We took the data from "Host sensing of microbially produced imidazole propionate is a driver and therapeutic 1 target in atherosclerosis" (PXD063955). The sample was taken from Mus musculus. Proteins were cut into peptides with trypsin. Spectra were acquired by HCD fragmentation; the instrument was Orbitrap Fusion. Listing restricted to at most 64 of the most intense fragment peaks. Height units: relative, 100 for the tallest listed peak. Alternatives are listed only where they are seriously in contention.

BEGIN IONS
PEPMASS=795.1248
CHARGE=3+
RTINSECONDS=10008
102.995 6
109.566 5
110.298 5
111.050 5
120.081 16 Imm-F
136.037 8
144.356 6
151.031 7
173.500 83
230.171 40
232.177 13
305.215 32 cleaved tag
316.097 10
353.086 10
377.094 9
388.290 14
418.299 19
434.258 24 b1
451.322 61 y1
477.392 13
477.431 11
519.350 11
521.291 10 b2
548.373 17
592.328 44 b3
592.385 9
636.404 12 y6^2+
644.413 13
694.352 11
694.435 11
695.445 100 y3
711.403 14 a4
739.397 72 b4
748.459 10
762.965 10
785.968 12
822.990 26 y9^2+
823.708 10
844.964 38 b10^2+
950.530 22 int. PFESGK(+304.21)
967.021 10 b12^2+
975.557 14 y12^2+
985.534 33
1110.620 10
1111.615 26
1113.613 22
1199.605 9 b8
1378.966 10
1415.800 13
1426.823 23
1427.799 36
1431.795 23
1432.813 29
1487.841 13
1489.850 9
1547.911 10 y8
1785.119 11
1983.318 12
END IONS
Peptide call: (+304.21)-Q(+0.98)SAFPFESGK(+304.21)PFK(+304.21)
Est. probability: 99%
PTMs: a TMTpro tag on the N-terminus, deamidation on Q1, a TMTpro tag on K10 and a TMTpro tag on K13 | Precursor mass error: +5.1 ppm | Intensity explained: 44% | Backbone bonds with an ion: 9 of 12 | Taxon: Mus musculus | Stretches of unproven order: F6-E7, G9-K10, P11-F12